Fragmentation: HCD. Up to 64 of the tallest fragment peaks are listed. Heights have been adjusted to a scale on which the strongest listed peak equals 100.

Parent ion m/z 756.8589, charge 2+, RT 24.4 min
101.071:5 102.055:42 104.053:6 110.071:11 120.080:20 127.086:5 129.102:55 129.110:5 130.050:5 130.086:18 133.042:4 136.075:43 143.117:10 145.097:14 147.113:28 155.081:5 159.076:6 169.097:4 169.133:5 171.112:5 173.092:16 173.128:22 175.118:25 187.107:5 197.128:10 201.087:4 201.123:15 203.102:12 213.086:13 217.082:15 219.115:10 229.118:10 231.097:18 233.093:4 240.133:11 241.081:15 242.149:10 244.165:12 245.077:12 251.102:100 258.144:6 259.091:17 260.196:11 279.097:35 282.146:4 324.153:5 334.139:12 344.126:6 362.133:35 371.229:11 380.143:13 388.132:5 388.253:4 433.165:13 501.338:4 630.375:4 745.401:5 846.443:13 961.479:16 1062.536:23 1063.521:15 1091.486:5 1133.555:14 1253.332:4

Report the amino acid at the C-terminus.
K, that is, lysine.

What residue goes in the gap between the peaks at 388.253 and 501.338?
It works out to 113.085, which fits leucine or isoleucine (L/I) (residue mass 113.084).

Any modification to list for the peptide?
None.

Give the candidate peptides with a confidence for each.
DYTATDTDELQLK
ID confidence: 0.99

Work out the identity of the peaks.
147.11 is y1 +K | 260.20 is y2 +L | 388.25 is y3 +Q | 501.34 is y4 +L | 630.38 is y5 +E | 745.40 is y6 +D | 846.44 is y7 +T | 961.48 is y8 +D | 1062.54 is y9 +T | 1133.56 is y10 +A | 279.10 is b2 +DY | 380.14 is b3 +T | 129.10 is y1-H2O | 130.09 is y1-NH3 | 371.23 is y3-NH3 | 362.13 is b3-H2O | 433.17 is b4-H2O | 251.10 is a2 | 145.10 is int. TA-CO | 155.08 is int. TA-H2O | 173.09 is int. TA | 217.08 is int. TD | 242.15 is int. LQ | 245.08 is int. DE | 101.07 is immonium Q | 102.06 is immonium E | 136.08 is immonium Y

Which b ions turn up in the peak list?
b2 and b3.